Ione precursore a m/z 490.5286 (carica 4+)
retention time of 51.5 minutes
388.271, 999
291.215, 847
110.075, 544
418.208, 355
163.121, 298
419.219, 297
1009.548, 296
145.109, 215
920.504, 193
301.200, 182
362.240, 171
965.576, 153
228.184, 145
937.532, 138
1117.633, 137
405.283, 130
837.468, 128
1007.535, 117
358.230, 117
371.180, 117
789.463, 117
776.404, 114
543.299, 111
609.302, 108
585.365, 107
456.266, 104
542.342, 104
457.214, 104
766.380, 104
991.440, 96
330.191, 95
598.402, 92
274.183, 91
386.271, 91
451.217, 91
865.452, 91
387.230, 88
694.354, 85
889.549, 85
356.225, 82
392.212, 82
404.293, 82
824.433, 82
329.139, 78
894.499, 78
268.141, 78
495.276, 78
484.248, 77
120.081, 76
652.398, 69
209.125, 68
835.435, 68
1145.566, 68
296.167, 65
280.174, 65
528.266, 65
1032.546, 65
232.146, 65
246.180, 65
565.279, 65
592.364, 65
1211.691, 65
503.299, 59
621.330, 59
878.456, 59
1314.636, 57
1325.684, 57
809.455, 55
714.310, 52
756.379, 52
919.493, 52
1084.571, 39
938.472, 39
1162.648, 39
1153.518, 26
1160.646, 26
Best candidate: [iTRAQ4plex]-SADFK[iTRAQ4plex]TAHTNPLPK[iTRAQ4plex]
Probability: 0.99
Elemental formula: C80[13C]9H143N22[15N]3O24; Bonds covered: 7 of 13; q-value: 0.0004; Residues the ladder does not order: S1-D3, T6-A7, H8-N10, P11-L12
Labelled peaks: 120.08 is F immonium; 145.11 is whole tag; 274.18 is y1-NH3; 291.22 is y1; 388.27 is y2; 418.21 is b3; 565.28 is b4; 598.40 is y4; 837.47 is b5; 920.50 is b6-H2O; 1009.55 is b7

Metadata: Derived from Acidithiobacillus ferrooxidans ATCC 53993. Recorded for this sample: strain: ATCC 53993; material: cells; itraq mix: control (114), adapted to 100 mM CdSO4 (115), 60 min shock in 75 mM CdSO4 (116). The sample was digested using trypsin. Recorded on TripleTOF 5600.